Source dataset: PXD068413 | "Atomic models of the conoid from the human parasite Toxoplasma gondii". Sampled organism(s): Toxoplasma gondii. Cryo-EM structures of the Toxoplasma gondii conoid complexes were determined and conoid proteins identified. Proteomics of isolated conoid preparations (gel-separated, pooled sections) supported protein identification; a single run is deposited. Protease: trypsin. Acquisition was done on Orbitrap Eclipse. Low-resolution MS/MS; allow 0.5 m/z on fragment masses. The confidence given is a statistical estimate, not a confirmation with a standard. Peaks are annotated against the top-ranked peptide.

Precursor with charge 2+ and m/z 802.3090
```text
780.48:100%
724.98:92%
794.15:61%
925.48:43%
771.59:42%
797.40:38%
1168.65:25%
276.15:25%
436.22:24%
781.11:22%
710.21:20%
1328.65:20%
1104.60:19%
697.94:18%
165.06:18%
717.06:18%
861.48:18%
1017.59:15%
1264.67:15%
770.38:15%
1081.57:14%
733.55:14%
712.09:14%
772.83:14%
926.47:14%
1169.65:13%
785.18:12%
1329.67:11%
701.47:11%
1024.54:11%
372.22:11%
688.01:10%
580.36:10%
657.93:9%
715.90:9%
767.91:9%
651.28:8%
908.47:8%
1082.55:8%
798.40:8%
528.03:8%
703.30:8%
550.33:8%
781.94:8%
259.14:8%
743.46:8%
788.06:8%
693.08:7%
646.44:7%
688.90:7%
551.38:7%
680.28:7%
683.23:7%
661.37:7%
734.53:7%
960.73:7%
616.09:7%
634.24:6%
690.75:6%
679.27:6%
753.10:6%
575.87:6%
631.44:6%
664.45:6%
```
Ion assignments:
550.33  y4
797.40  y6
925.48  y7
1024.54  y8
1081.57  y9
1168.65  y10
1328.65  y11
276.15  b2
580.36  b5
679.27  b6
908.47  y7-NH3
575.87  y10-H2O²⁺
259.14  b2-NH3
661.37  b6-H2O
436.22  b3 or y3
798.40  y6 M+1
926.47  y7 M+1
1082.55  y9 M+1
1169.65  y10 M+1
1329.67  y11 M+1
Matches:
#1 M[Oxidation]QC[Carbamidomethyl]SGVQSC[Carbamidomethyl]NM[Oxidation]NR, almost certain
Modified residues: oxidation on M1, carbamidomethylation on C3, carbamidomethylation on C9 and oxidation on M11
Calculated monoisotopic mass: 1602.6007 Da
Mass error: +1.7 ppm
Matched intensity: 30%
Bonds covered: 7 of 12
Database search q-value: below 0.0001
Protein: Transmembrane protein (TGME49_225320, S8GF26)
Location: 372-384
Taxon: Toxoplasma gondii
Order not fixed by the main ion series: M1-Q2, S8-C9, N10-R13